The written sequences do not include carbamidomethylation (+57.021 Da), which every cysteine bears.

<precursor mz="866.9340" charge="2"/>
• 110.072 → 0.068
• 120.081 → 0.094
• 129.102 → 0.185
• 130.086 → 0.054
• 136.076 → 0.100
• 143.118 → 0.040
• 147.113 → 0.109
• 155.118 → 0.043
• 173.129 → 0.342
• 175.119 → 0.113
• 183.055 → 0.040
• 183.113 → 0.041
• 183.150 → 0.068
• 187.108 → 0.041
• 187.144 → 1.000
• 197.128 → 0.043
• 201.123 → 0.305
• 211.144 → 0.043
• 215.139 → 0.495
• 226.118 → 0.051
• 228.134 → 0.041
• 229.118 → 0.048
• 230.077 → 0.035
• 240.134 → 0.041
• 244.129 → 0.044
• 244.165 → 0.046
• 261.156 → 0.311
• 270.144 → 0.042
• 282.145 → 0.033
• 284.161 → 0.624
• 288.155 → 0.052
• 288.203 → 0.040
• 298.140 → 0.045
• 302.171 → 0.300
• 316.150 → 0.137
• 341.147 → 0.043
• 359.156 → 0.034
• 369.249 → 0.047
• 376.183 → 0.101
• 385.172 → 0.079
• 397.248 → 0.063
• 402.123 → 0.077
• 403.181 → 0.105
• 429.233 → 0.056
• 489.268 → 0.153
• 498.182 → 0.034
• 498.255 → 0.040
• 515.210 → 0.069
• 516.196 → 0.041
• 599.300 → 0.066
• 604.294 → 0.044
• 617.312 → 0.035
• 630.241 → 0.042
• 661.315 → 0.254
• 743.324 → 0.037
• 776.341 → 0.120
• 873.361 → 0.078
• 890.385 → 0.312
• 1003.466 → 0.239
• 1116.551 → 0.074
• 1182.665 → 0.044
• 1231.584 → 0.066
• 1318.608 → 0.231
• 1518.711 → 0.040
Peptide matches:
1. TLSISDIINDGDLDNK 0.99
Mods: none
Chemical formula: C72H121N19O30
Precursor error: +0.4 ppm
Intensity explained: 83%
Bond coverage: 14 of 15
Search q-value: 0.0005
Precursor neutral mass: 1731.853 Da
Stretches of unproven order: T1-L2
Annotated peaks: 147.11: y1, 261.16: y2, 376.18: y3, 489.27: y4, 604.29: y5, 661.32: y6, 776.34: y7, 890.39: y8, 1003.47: y9, 1116.55: y10, 1231.58: y11, 1318.61: y12, 1518.71: y14, 215.14: b2, 302.17: b3, 617.31: b6, 129.10: y1-H2O, 130.09: y1-NH3, 244.13: y2-NH3, 359.16: y3-NH3, 873.36: y8-NH3, 197.13: b2-H2O, 284.16: b3-H2O, 397.25: b4-H2O, 599.30: b6-H2O, 187.14: a2, 173.13: internal-LS-CO, 183.11: internal-LS-H2O, 201.12: internal-LS, 228.13: internal-IN, 229.12: internal-DI, 230.08: internal-ND, 270.14: internal-SIS-H2O, 288.16: internal-SIS, 298.14: internal-ISD-H2O, 316.15: internal-ISD, 402.12: internal-NDGD, 403.18: internal-SISD, 429.23: internal-ISDI

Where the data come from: Organisms in this study: Spodoptera frugiperda and Trichoplusia ni. Recorded for this sample: strain: Sf21; material: cells; extract: tryptic peptides, high pH reversed-phase prefractionated; method: MaxQuant Andromeda peak list, HCD FTMS. Proteolytic enzyme: trypsin. Peaks come from MaxQuant's processed lists, in which most multiply charged fragments are given as 1+.